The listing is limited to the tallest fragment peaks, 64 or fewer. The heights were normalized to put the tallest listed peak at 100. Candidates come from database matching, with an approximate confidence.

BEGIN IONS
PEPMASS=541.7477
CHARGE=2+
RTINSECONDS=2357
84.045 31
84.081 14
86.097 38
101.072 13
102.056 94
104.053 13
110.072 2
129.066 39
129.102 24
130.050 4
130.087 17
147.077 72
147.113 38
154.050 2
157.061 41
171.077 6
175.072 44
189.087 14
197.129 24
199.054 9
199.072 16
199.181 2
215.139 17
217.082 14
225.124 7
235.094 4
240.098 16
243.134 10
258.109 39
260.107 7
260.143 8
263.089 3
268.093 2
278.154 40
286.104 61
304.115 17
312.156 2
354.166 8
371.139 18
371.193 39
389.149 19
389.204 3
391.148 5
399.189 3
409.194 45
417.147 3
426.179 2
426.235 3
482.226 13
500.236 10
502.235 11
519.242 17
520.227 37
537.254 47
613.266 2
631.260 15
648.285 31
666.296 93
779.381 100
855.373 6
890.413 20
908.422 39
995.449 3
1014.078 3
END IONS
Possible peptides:
1) SSEIEQMMK, 99%
Cleavages seen: 8 of 8
Protein match: V-type ATP synthase alpha chain (atpA, A0A0B7GVM1)
Protein positions: 461-469
Observed mass: 1081.481 Da
Residues whose order the peaks leave open: none
Interpreted peaks: imm. E-H2O at 84.05, imm. K-NH3 at 84.08, imm. L/I at 86.10, imm. Q at 101.07, imm. E at 102.06, imm. M at 104.05, y1-H2O at 129.10, y1-NH3 at 130.09, a2 at 147.08, y1 at 147.11, b2-H2O at 157.06, b2 at 175.07, int(SE-CO) at 189.09, int(SE-H2O) at 199.07, int(EI-CO) at 215.14, int(SE) at 217.08, int(EI-H2O) at 225.12, int(MM-CO) at 235.09, int(EQ-H2O) at 240.10, int(EI) at 243.13, int(EQ) at 258.11, int(QM) at 260.11, y2-H2O at 260.14, int(MM) at 263.09, y2 at 278.15, b3-H2O at 286.10, b3 at 304.12, int(EQM-H2O) at 371.14, int(IEQ) at 371.19, int(EQM) at 389.15, int(QMM) at 391.15, b4-H2O at 399.19, y3 at 409.19, int(EIEQ) at 500.24, int(IEQM) at 502.24, y4-H2O at 519.24, y4-NH3 at 520.23, y4 at 537.25, y5-H2O at 648.29, y5 at 666.30, y6 at 779.38, y7-H2O at 890.41, y7 at 908.42, y8 at 995.45

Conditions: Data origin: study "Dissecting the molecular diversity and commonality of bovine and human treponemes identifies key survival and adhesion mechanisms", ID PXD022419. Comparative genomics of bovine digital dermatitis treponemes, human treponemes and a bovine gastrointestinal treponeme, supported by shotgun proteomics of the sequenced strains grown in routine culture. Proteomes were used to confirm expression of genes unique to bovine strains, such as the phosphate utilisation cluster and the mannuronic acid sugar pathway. Experimental condition: organism: Treponema phagedenis; material: cell pellet. Cleavage enzyme: trypsin. Spectra were acquired on Q Exactive.